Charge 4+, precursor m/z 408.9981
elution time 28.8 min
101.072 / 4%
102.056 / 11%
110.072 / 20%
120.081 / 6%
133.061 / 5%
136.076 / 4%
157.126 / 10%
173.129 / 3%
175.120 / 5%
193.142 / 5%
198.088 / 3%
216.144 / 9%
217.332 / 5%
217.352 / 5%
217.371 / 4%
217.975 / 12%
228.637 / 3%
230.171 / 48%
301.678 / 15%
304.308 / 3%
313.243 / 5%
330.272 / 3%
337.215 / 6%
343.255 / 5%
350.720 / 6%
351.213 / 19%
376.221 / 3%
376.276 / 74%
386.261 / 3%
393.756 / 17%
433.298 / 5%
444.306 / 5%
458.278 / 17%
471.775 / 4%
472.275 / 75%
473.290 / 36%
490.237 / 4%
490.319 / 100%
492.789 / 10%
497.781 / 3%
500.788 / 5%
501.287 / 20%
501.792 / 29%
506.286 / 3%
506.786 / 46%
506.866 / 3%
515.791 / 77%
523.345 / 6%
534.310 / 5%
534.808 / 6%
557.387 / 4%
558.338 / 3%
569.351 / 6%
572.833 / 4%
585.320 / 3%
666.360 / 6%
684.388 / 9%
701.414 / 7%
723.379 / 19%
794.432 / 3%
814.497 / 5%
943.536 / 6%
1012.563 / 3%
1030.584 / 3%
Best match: [+229.1629]-RSEVLESLNK[+229.1629], almost certain, 99%
Modifications: a TMT 6/10/11-plex tag on the N-terminus and a TMT 6/10/11-plex tag on K10 | Mass error: +1.3 ppm | Share of listed intensity explained: 62% | Cleavages seen: 7 of 9 | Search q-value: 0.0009 | Measured neutral mass: 1631.963 Da | Order taken from the database: R1-E3
Marked peaks: immonium E (102.06); tag ion (230.17); b3++ (301.68); b4++ (351.21); y1 (376.28); b6++ (472.28); y2-NH3 (473.29); y2 (490.32); b7-H2O++ (506.79); b7++ (515.79); b3-NH3 (585.32); b4-NH3 (684.39); b4 (701.41); b5 (814.50); b6 (943.54); b7-H2O (1012.56); b7 (1030.58)

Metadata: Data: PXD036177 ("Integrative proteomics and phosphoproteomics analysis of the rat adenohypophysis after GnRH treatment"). The sample material stems from Rattus norvegicus. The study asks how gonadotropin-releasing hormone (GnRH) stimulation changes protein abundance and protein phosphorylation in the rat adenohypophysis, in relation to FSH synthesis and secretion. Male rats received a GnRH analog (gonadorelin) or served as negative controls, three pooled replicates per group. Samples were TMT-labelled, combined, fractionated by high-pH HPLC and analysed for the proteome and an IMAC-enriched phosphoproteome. Experimental condition: material: adenohypophysis; multiplexed conditions: negative control and GnRH (gonadorelin) treated. The peptides result from digestion with trypsin. Spectra were acquired by HCD fragmentation; the instrument was Q Exactive HF.